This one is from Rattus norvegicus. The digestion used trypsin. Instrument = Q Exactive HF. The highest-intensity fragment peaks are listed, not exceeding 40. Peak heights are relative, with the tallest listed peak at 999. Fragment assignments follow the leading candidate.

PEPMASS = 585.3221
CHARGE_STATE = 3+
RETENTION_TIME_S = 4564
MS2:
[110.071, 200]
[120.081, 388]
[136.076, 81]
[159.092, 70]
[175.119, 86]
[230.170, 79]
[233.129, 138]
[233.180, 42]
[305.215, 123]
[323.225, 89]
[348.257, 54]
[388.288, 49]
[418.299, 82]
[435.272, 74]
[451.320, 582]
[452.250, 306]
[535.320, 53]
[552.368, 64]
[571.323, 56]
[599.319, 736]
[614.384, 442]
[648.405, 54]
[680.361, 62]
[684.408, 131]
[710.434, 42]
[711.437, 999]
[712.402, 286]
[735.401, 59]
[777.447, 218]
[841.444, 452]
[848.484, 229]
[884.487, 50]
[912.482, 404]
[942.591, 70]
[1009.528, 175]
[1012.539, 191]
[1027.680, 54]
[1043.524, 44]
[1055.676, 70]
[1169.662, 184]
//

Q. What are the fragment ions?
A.
* 451.320 = y1 +K(+304.21)
* 614.384 = y2 +Y
* 711.437 = y3 +P
* 452.250 = b1 +(+304.21)-M(+15.99)
* 599.319 = b2 +F
* 712.402 = b3 +L
* 841.444 = b4 +E
* 912.482 = b5 +A
* 1043.524 = b6 +M
* 535.320 = b2-CH4SO
* 648.405 = b3-CH4SO
* 777.447 = b4-CH4SO
* 848.484 = b5-CH4SO
* 571.323 = a2
* 684.408 = a3
* 884.487 = a5
* 120.081 = F immonium
* 136.076 = Y immonium
* 305.215 = cleaved tag

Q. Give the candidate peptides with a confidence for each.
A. (+304.21)-M(+15.99)FLEAMPYK(+304.21)
Match probability: 99%

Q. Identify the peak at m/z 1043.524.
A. The ion b6 gives the peak at m/z 1043.524; it corresponds to the first 6 residues (MFLEAM), charge 1+.

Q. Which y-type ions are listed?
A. y1, y2 and y3.

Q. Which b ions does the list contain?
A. b1, b2, b3, b4, b5 and b6.

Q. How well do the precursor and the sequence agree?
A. Since the calculated m/z is 585.3219, the error works out to +0.3 ppm.